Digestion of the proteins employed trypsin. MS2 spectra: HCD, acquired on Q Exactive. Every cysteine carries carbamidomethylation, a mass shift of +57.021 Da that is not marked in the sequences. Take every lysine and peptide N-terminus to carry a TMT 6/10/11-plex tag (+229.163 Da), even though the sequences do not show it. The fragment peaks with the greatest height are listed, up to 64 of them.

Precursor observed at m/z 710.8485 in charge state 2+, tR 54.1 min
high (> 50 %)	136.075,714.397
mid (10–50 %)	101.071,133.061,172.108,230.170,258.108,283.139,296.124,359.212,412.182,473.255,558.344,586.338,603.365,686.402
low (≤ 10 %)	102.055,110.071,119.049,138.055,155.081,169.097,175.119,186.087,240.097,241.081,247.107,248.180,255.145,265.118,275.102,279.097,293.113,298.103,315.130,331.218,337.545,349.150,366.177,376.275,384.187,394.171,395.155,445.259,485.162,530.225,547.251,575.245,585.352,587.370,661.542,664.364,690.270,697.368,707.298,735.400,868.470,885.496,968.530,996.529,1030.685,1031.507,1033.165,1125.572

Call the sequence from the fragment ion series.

Neutral precursor mass: 1419.682 Da, from m/z 710.8485 at charge 2+.

In the y series, reading runs from the C-terminus and begins at water plus a proton (19.018):
y1 133.061: +114.043 = N
y2 296.124: +163.063 = Y
y? 707.298: +411.174 = a gap, not read here
Interval from the last y ion to the full peptide (MH+): 713.39 = a gap, not read here

The b ladder begins at 1.007 (a proton) and is read from the N-terminus:
b1 359.212: +358.205 = E with the terminal +229.16
b2 473.255: +114.043 = N
b3 586.338: +113.083 = L/I
b4 714.397: +128.059 = Q
b6 868.470: +154.073 = tentatively G + P, order unknown
b7 996.529: +128.059 = Q
b8 1125.572: +129.043 = E
Remainder from the last b ion to MH+ minus water: 277.11 = tentatively N + Y, order unknown

Putting the steps together: ENLQ[154.073 Da]QEYN. This is not a full sequence. Any L could be I.

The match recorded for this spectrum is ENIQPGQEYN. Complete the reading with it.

PG weighs 154.074, for the gap of 154.073.
Calculated mass 1419.683 Da; observed 1419.682 Da.

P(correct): 0.99
Explained peaks:
101.071 imm Q
102.055 imm E
133.061 y1
136.075 imm Y
155.081 internal PG
186.087 internal GQ
230.170 whole tag
240.097 internal QE-H2O
258.108 internal QE
265.118 internal EY-CO
275.102 internal EY-H2O
279.097 y2-NH3
283.139 internal QPG
293.113 internal EY
296.124 y2
315.130 internal GQE
331.218 a1
359.212 b1
412.182 internal PGQE
445.259 a2
473.255 b2
558.344 a3
575.245 internal PGQEY
586.338 b3
686.402 a4
690.270 y6-NH3
697.368 b4-NH3
707.298 y6
714.397 b4
868.470 b6
968.530 a7
996.529 b7
1125.572 b8